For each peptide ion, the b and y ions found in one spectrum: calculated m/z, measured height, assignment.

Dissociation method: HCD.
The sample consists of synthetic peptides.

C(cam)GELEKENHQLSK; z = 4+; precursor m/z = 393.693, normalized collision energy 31
x=147.113 y=100 <y_1>
x=218.059 y=23 <b_2>
x=234.145 y=75 <y_2>
x=306.677 y=10 <y_5²⁺>
x=347.102 y=60 <b_3>
x=347.229 y=33 <y_3>
x=363.698 y=9 <y_6²⁺>
x=409.223 y=31 <y_10³⁺>
x=428.220 y=26 <y_7²⁺>
x=471.244 y=27 <y_12³⁺>
x=475.287 y=32 <y_4>
x=492.267 y=59 <y_8²⁺>
x=556.788 y=26 <y_9²⁺>
x=613.330 y=52 <y_10²⁺>
x=855.432 y=30 <y_7>

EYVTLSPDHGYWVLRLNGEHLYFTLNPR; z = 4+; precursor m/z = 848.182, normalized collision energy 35
x=175.119 y=28 <y_1>
x=272.172 y=30 <y_2>
x=293.113 y=84 <b_2>
x=386.215 y=9 <y_3>
x=392.182 y=14 <b_3>
x=493.229 y=6 <b_4>
x=499.299 y=12 <y_4>
x=525.276 y=10 <y_13³⁺>
x=580.814 y=8 <y_9²⁺>
x=600.346 y=35 <y_5>
x=606.305 y=4 <b_15³⁺>
x=606.313 y=4 <b_5>
x=747.415 y=75 <y_6>
x=790.398 y=4 <b_7>
x=827.417 y=5 <b_21³⁺>
x=829.101 y=19 <y_20³⁺>
x=865.460 y=6 <y_14²⁺>
x=867.443 y=13 <y_21³⁺>
x=899.794 y=15 <y_22³⁺>
x=910.478 y=100 <y_7>
x=922.002 y=14 <y_15²⁺>
x=928.805 y=20 <y_23³⁺>
x=971.536 y=13 <y_16²⁺>
x=1000.182 y=6 <y_25³⁺>
x=1023.562 y=31 <y_8>
x=1064.576 y=37 <y_17²⁺>
x=1146.108 y=27 <y_18²⁺>
x=1160.621 y=16 <y_9>
x=1174.619 y=61 <y_19²⁺>
x=1243.148 y=26 <y_20²⁺>
x=1300.661 y=9 <y_21²⁺>
x=1346.685 y=5 <y_11>
x=1349.188 y=15 <y_22²⁺>
x=1392.704 y=5 <y_23²⁺>
x=1573.812 y=6 <y_13>

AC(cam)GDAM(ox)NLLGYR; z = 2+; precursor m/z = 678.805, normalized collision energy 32
x=175.119 y=29 <y_1>
x=232.075 y=53 <b_2>
x=289.096 y=8 <b_3>
x=338.182 y=14 <y_2>
x=395.204 y=100 <y_3>
x=404.123 y=19 <b_4>
x=441.729 y=2 <y_7²⁺>
x=475.161 y=4 <b_5>
x=477.247 y=2 <y_8²⁺>
x=508.288 y=71 <y_4>
x=621.372 y=25 <y_5>
x=622.196 y=3 <b_6>
x=643.287 y=16 <y_11²⁺>
x=735.415 y=49 <y_6>
x=849.323 y=3 <b_8>
x=882.450 y=31 <y_7>
x=953.487 y=33 <y_8>
x=1068.514 y=19 <y_9>
x=1125.536 y=87 <y_10>
x=1285.566 y=1 <y_11>

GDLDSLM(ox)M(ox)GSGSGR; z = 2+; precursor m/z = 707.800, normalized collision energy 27
x=173.056 y=9 <b_2>
x=175.119 y=6 <y_1>
x=232.140 y=19 <y_2>
x=286.140 y=22 <b_3>
x=319.172 y=13 <y_3>
x=376.194 y=35 <y_4>
x=401.167 y=25 <b_4>
x=407.663 y=20 <y_8²⁺>
x=463.226 y=17 <y_5>
x=464.205 y=15 <y_9²⁺>
x=488.199 y=21 <b_5>
x=507.721 y=22 <y_10²⁺>
x=520.247 y=63 <y_6>
x=565.234 y=23 <y_11²⁺>
x=601.283 y=16 <b_6>
x=621.776 y=31 <y_12²⁺>
x=667.283 y=70 <y_7>
x=679.290 y=1 <y_13²⁺>
x=748.318 y=10 <b_7>
x=814.318 y=100 <y_8>
x=895.354 y=5 <b_8>
x=927.402 y=35 <y_9>
x=952.375 y=2 <b_9>
x=1014.434 y=57 <y_10>
x=1039.407 y=3 <b_10>
x=1096.429 y=2 <b_11>
x=1129.461 y=36 <y_11>
x=1183.461 y=2 <b_12>
x=1240.482 y=1 <b_13>
x=1242.545 y=2 <y_12>

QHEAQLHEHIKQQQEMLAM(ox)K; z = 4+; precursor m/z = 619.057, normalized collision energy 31
x=147.113 y=100 <y_1>
x=266.125 y=28 <b_2>
x=294.148 y=67 <y_2>
x=354.177 y=7 <b_6²⁺>
x=365.185 y=59 <y_3>
x=478.269 y=34 <y_4>
x=493.920 y=13 <b_12³⁺>
x=536.606 y=43 <b_13³⁺>
x=579.292 y=10 <b_14³⁺>
x=589.627 y=30 <y_14³⁺>
x=609.310 y=72 <y_5>
x=612.299 y=12 <b_10²⁺>
x=625.815 y=31 <y_10²⁺>
x=676.347 y=13 <b_11²⁺>
x=682.357 y=23 <y_11²⁺>
x=693.687 y=65 <y_17³⁺>
x=727.360 y=34 <b_18³⁺>
x=736.702 y=76 <y_18³⁺>
x=738.352 y=73 <y_6>
x=750.887 y=78 <y_12²⁺>
x=815.408 y=46 <y_13²⁺>
x=866.411 y=40 <y_7>
x=883.937 y=13 <y_14²⁺>
x=994.470 y=12 <y_8>

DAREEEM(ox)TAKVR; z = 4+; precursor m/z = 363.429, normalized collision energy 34
x=172.090 y=4 <b_3²⁺>
x=175.119 y=100 <y_1>
x=187.071 y=8 <b_2>
x=201.645 y=7 <y_3²⁺>
x=237.163 y=26 <y_4²⁺>
x=274.187 y=58 <y_2>
x=287.687 y=26 <y_5²⁺>
x=343.172 y=14 <b_3>
x=361.205 y=33 <y_6²⁺>
x=402.282 y=91 <y_3>
x=422.215 y=17 <y_10³⁺>
x=425.726 y=19 <y_7²⁺>
x=445.894 y=34 <y_11³⁺>
x=473.319 y=78 <y_4>
x=574.367 y=56 <y_5>

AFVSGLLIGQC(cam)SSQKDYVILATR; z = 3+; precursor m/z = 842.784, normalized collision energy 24
x=175.119 y=4 <y_1>
x=219.113 y=52 <b_2>
x=318.181 y=18 <b_3>
x=405.213 y=9 <b_4>
x=573.372 y=3 <y_5>
x=575.319 y=17 <b_6>
x=688.403 y=21 <b_7>
x=770.893 y=7 <y_13²⁺>
x=801.487 y=11 <b_8>
x=834.922 y=19 <y_14²⁺>
x=863.433 y=100 <y_15²⁺>
x=919.975 y=64 <y_16²⁺>
x=927.956 y=3 <b_17²⁺>
x=976.517 y=54 <y_17²⁺>
x=1033.059 y=14 <y_18²⁺>
x=1061.570 y=33 <y_19²⁺>
x=1105.086 y=58 <y_20²⁺>
x=1154.620 y=22 <y_21²⁺>

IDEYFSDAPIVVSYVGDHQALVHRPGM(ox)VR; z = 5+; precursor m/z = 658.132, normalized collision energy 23
x=175.119 y=1 <y_1>
x=229.118 y=15 <b_2>
x=358.161 y=11 <b_3>
x=472.926 y=2 <y_12³⁺>
x=511.269 y=1 <y_13³⁺>
x=521.224 y=11 <b_4>
x=530.276 y=10 <y_14³⁺>
x=540.808 y=1 <y_9²⁺>
x=563.298 y=12 <y_15³⁺>
x=617.653 y=29 <y_16³⁺>
x=646.664 y=97 <y_17³⁺>
x=668.293 y=9 <b_5>
x=679.686 y=100 <y_18³⁺>
x=708.886 y=4 <y_12²⁺>
x=712.709 y=92 <y_19³⁺>
x=750.404 y=28 <y_20³⁺>
x=782.755 y=61 <y_21³⁺>
x=794.910 y=8 <y_14²⁺>
x=806.434 y=6 <y_22³⁺>
x=844.444 y=3 <y_15²⁺>
x=844.776 y=4 <y_23³⁺>
x=870.352 y=18 <b_7>
x=873.787 y=7 <y_24³⁺>
x=922.810 y=3 <y_25³⁺>
x=925.976 y=1 <y_16²⁺>
x=941.389 y=23 <b_8>
x=969.492 y=6 <y_17²⁺>
x=1019.026 y=3 <y_18²⁺>
x=1038.442 y=4 <b_9>
x=1068.560 y=2 <y_19²⁺>
x=1151.526 y=9 <b_10>
x=1250.594 y=3 <b_11>

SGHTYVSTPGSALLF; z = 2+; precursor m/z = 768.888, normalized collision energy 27
x=166.086 y=20 <y_1>
x=279.170 y=93 <y_2>
x=282.120 y=6 <b_3>
x=383.167 y=10 <b_4>
x=392.254 y=6 <y_3>
x=494.230 y=13 <b_10²⁺>
x=537.746 y=31 <b_11²⁺>
x=546.231 y=31 <b_5>
x=573.265 y=100 <b_12²⁺>
x=629.807 y=68 <b_13²⁺>
x=645.299 y=57 <b_6>
x=686.349 y=15 <b_14²⁺>
x=704.398 y=50 <y_7>
x=732.331 y=16 <b_7>
x=833.379 y=54 <b_8>
x=892.477 y=2 <y_9>
x=987.453 y=6 <b_10>
x=1074.485 y=9 <b_11>
x=1145.522 y=91 <b_12>
x=1258.606 y=88 <b_13>
x=1371.690 y=4 <b_14>

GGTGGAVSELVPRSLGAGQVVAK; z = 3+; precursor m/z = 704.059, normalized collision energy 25
x=115.050 y=1 <b_2>
x=147.113 y=3 <y_1>
x=216.098 y=9 <b_3>
x=218.150 y=3 <y_2>
x=273.119 y=4 <b_4>
x=317.218 y=2 <y_3>
x=330.141 y=3 <b_5>
x=401.178 y=10 <b_6>
x=500.246 y=9 <b_7>
x=543.325 y=1 <y_11²⁺>
x=587.278 y=3 <b_8>
x=591.851 y=40 <y_12²⁺>
x=641.385 y=18 <y_13²⁺>
x=697.928 y=14 <y_14²⁺>
x=716.321 y=2 <b_9>
x=729.425 y=4 <y_8>
x=762.449 y=18 <y_15²⁺>
x=805.965 y=100 <y_16²⁺>
x=829.405 y=4 <b_10>
x=855.499 y=55 <y_17²⁺>
x=891.018 y=20 <y_18²⁺>
x=919.528 y=31 <y_19²⁺>
x=928.473 y=4 <b_11>
x=948.039 y=27 <y_20²⁺>
x=1025.526 y=2 <b_12>

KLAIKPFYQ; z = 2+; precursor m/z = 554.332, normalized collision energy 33
x=147.076 y=67 <y_1>
x=242.186 y=30 <b_2>
x=310.140 y=56 <y_2>
x=313.223 y=13 <b_3>
x=399.765 y=1 <b_7²⁺>
x=426.307 y=23 <b_4>
x=457.208 y=4 <y_3>
x=481.297 y=5 <b_8²⁺>
x=554.261 y=100 <y_4>
x=554.402 y=4 <b_5>
x=651.455 y=1 <b_6>
x=682.356 y=33 <y_5>
x=795.440 y=12 <y_6>
x=798.524 y=7 <b_7>
x=866.477 y=57 <y_7>
x=961.587 y=12 <b_8>
x=979.561 y=29 <y_8>